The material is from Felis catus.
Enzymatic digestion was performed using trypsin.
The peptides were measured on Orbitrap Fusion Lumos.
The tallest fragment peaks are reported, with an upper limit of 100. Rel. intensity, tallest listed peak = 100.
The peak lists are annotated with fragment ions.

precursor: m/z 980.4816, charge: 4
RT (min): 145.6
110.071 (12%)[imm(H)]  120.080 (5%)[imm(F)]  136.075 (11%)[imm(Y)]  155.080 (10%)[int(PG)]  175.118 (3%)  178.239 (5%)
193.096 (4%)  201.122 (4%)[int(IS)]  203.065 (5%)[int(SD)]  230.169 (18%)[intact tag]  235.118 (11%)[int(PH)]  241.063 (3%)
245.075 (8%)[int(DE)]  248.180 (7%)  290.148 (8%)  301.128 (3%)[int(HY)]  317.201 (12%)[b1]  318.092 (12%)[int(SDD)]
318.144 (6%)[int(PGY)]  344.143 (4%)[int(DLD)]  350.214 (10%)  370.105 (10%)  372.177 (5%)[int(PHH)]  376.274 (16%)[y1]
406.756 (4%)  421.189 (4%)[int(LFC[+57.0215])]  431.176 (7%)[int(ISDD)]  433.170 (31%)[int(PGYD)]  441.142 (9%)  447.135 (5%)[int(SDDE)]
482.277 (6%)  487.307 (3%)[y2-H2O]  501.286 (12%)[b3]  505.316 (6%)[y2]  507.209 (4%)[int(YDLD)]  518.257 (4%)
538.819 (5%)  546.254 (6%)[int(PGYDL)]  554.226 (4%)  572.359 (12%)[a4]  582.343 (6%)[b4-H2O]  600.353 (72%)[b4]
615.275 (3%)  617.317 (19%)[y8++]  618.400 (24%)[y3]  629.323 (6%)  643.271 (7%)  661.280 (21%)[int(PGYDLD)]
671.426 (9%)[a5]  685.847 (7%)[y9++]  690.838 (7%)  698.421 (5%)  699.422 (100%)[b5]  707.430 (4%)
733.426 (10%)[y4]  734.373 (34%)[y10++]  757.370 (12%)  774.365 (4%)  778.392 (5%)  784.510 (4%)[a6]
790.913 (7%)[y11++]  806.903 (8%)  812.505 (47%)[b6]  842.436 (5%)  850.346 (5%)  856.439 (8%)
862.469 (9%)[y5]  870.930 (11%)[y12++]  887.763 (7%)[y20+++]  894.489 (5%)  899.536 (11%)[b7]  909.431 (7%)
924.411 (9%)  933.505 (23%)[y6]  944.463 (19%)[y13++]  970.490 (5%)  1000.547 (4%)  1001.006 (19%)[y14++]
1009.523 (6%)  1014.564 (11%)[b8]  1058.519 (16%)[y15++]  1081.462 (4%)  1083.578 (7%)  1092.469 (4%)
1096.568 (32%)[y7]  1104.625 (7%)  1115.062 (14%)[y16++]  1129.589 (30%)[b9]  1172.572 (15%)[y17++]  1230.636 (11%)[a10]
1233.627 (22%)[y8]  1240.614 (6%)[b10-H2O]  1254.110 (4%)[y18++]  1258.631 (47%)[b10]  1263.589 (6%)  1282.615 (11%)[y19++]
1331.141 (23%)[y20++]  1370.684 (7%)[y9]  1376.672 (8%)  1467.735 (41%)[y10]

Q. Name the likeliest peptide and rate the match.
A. [+229.1629]-SPSVVISDDEPGYDLDLFC[+57.0215]IPHHYAEDLEK[+229.1629]
Certainty: very strong, 99%

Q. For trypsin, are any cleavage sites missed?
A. None present.